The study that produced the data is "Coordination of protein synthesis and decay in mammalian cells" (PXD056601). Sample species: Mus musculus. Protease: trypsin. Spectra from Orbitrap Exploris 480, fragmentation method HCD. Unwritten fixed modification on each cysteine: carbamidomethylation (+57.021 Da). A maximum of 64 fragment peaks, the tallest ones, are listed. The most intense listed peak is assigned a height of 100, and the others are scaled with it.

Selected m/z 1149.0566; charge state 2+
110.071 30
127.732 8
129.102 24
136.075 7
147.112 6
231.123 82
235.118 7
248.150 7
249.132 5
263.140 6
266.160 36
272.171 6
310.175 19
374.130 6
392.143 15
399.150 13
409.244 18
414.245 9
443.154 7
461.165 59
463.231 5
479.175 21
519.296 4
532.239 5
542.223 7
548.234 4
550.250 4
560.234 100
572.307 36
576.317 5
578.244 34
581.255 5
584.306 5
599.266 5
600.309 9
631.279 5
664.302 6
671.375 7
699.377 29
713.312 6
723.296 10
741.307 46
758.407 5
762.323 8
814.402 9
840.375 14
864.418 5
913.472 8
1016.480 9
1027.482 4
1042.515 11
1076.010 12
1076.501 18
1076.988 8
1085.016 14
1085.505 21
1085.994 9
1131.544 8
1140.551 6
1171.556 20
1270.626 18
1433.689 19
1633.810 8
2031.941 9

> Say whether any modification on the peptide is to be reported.
Modifications to report: none.

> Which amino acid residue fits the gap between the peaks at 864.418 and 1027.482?
The observed gap, 163.064, agrees with the residue mass of tyrosine (Y), 163.063.

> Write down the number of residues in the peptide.
It contains 21 residues.

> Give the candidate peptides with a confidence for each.
KHPDADSLYVEEVDVGEAAPR
Match confidence: 0.99

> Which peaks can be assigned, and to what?
y2 272.17 | y4 414.25 | y6 600.31 | y7 699.38 | y8 814.40 | y9 913.47 | y10 1042.52 | y11 1171.56 | y12 1270.63 | y13 1433.69 | y15 1633.81 | y19 2031.94 | y19 2+ 1016.48 | y20 2+ 1085.02 | b2 266.16 | b6 664.30 | b8 864.42 | b9 1027.48 | y20-H2O 2+ 1076.01 | y20-NH3 2+ 1076.50 | b2-H2O 248.15 | b2-NH3 249.13 | prec-NH3 2+ 1140.55 | PDAD internal 399.15 | PDADSL internal 599.27 | imm H 110.07 | imm Y 136.08

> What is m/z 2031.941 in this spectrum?
Assignment for m/z 2031.941: y19, i.e. the last 19 residues (PDADSLYVEEVDVGEAAPR), charge 1+.

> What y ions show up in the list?
y2, y4, y6, y7, y8, y9, y10, y11, y12, y13, y15, y19 and y20.